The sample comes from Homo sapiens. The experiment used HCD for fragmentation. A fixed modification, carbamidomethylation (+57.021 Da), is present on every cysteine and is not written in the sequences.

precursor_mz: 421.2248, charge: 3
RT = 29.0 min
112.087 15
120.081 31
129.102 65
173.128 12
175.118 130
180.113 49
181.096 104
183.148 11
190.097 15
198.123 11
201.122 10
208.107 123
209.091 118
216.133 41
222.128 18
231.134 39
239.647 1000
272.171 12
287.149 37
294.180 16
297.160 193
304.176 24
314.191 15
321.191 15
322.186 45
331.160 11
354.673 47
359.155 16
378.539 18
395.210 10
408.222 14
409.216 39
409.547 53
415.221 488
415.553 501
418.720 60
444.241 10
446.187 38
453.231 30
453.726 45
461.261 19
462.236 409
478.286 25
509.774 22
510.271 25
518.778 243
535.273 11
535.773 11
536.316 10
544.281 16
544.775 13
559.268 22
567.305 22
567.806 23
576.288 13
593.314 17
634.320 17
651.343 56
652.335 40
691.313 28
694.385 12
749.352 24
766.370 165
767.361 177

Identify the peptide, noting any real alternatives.
QPISKDDFRR
Posterior probability: 0.99

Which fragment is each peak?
{"immonium R-NH3": 112.09, "immonium F": 120.08, "internal-IS-CO": 173.13, "y1": 175.12, "a2": 198.12, "internal-IS": 201.12, "b2-H2O": 208.11, "b2-NH3": 209.09, "internal-SK": 216.13, "y3-NH3++": 231.13, "y3++": 239.65, "y4++": 297.16, "internal-FR": 304.18, "y2-NH3": 314.19, "b3-H2O": 321.19, "internal-SKD": 331.16, "y5++": 354.67, "internal-KDD": 359.16, "y9+++": 378.54, "b4-H2O": 408.22, "parent-H2O+++": 415.22, "parent-NH3+++": 415.55, "y6++": 418.72, "internal-ISKD": 444.24, "internal-SKDD": 446.19, "y7-H2O++": 453.23, "y7-NH3++": 453.73, "y3-NH3": 461.26, "y7++": 462.24, "y3": 478.29, "y8-H2O++": 509.77, "y8++": 518.78, "b9-H2O++": 535.27, "b9-H2O++ iso1": 535.77, "b5-H2O": 536.32, "b9++": 544.28, "y9++": 567.31, "y9++ iso1": 567.81, "y4-NH3": 576.29, "y4": 593.31, "b6-H2O": 651.34, "y5-NH3": 691.31, "b7-H2O": 766.37, "b7-NH3": 767.36}